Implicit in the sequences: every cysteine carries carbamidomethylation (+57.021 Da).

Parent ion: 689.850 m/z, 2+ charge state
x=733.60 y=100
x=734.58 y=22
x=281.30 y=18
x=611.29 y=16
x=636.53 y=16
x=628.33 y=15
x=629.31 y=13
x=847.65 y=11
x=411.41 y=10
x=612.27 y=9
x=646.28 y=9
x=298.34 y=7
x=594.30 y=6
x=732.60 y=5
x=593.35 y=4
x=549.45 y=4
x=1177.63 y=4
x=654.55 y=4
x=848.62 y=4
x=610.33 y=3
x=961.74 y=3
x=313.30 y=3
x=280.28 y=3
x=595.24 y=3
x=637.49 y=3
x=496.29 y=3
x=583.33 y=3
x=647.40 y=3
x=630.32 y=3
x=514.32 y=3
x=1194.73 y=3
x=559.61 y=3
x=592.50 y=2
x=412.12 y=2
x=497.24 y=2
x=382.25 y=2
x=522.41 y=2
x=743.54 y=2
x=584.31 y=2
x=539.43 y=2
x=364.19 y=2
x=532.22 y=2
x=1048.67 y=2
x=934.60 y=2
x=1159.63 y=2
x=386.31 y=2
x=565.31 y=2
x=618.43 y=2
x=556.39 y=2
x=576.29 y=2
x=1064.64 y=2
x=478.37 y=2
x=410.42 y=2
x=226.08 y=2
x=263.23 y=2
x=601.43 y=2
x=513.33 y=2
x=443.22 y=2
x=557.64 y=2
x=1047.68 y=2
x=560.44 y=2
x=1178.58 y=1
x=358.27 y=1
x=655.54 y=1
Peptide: ENSSNNPPQLIR(+10)
Probability correct: 99%
Mods: a heavy SILAC label on R12; Molecular formula: C50[13C]6H93N15[15N]4O21; Explained intensity: 66%; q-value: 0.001; Protein match: Serine/threonine-protein kinase HRK1 (HRK1, Q08732)
Interpreted peaks:
280.28 y(2)-H2O
281.30 y(2)-NH3
298.34 y(2)
313.30 b(3)-H2O
411.41 y(3)
514.32 b(5)-H2O
522.41 y(4)-NH3
532.22 b(5)
539.43 y(4)
628.33 b(6)-H2O
636.53 y(5)
637.49 y(5) isotope
646.28 b(6)
647.40 b(6) isotope
733.60 y(6)
734.58 y(6) isotope
743.54 b(7)
847.65 y(7)
848.62 y(7) isotope
961.74 y(8)
1177.63 b(11)-NH3
1178.58 b(11)-NH3 isotope
1194.73 b(11)

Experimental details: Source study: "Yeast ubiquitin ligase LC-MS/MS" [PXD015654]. Material from Saccharomyces cerevisiae was analysed. Digestion of the proteins employed trypsin. Note that the data were acquired on LTQ Orbitrap Velos with CID fragmentation. MS2 resolution: low (0.5 m/z tolerance).